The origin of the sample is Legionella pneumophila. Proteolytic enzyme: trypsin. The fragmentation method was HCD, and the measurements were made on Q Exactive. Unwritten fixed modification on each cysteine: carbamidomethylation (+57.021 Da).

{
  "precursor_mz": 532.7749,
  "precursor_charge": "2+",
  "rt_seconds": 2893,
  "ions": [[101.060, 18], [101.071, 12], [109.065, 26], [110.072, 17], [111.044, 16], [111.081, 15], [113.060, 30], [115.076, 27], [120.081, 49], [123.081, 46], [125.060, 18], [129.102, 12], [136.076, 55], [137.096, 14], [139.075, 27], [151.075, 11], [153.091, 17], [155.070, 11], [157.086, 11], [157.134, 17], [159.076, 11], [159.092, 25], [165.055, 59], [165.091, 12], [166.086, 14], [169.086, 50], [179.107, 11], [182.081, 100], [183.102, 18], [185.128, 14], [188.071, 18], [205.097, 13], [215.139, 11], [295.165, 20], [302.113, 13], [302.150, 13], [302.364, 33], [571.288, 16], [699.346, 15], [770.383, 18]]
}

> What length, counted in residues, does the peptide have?
Its length is 9 residues.

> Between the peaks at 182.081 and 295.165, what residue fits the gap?
The two peaks differ by 113.084; this matches leucine or isoleucine (L/I), residue mass 113.084.

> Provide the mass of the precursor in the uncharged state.
1063.535 Da, calculated as (m/z − 1.00728) × 2.

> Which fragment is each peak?
182.081 [y1 +Y] | 295.165 [y2 +L] | 302.113 [b2 +WD] | 571.288 [b5 +LGV] | 699.346 [b6 +Q] | 770.383 [b7 +A] | 101.071 [imm(Q)] | 136.076 [imm(Y)] | 159.092 [imm(W)]

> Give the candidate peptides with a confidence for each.
* WDLGVQALY - very high

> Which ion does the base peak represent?
m/z 182.081 is labelled y1, which refers to the last residue (Y), charge 1+.

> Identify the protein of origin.
Major outer membrane protein (NCTC12000_03173, A0A378K8U5), residues 41 to 49 (shared; other genes: 5).